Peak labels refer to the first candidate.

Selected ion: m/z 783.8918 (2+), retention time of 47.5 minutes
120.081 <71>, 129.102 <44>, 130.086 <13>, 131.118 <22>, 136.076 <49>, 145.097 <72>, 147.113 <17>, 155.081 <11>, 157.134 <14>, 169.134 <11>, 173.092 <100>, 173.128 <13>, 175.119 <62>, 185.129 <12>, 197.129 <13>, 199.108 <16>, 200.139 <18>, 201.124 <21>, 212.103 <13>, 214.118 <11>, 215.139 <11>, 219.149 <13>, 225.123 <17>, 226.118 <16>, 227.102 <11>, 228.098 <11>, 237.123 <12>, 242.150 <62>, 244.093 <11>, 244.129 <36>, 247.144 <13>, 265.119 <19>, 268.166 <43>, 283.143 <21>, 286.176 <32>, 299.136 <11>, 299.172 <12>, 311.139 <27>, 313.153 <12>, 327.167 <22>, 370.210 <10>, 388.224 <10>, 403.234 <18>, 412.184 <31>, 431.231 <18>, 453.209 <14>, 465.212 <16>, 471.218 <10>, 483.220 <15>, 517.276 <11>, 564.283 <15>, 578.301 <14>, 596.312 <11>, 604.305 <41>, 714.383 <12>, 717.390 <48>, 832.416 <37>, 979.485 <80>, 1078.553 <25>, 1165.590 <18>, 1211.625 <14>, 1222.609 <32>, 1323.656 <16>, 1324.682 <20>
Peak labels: 120.081 -> imm(F), 145.097 -> a2, 155.081 -> b2-H2O, 173.092 -> b2, 173.128 -> int. IS-CO, 175.119 -> y1, 201.124 -> int. IS, 219.149 -> int. VF-CO, 226.118 -> b3-H2O, 244.129 -> b3, 247.144 -> int. VF, 327.167 -> b4-H2O, 403.234 -> y3, 471.218 -> b6-H2O, 517.276 -> y4, 604.305 -> y5, 717.390 -> y6, 832.416 -> y7, 979.485 -> y8, 1078.553 -> y9, 1165.590 -> y10, 1222.609 -> y11, 1323.656 -> y12
Candidate peptides:
  TAATGSVFDISNLDR | 0.99
Modified residues: none
Elemental formula: C66H107N19O25
Share of listed intensity explained: 51%
Backbone bonds with an ion: 12 of 14
Protein match: Creatine kinase U-type, mitochondrial (Ckmt1, P30275)
Protein's organism: Mus musculus
Observed mass: 1565.769 Da
Order taken from the database: T1-A2, L13-D14

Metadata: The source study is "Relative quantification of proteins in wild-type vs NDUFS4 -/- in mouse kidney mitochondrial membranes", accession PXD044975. Species: Mus musculus. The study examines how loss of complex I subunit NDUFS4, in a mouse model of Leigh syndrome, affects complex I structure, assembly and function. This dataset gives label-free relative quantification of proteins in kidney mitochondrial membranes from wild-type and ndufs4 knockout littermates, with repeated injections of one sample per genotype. Experimental condition: material: kidney mitochondrial membranes; genotype: Ndufs4 knockout (-/-); health: Leigh syndrome model; time: age 4-5 weeks. The protein sample was treated with trypsin for digestion. Which instrument and fragmentation? Q Exactive HF and HCD.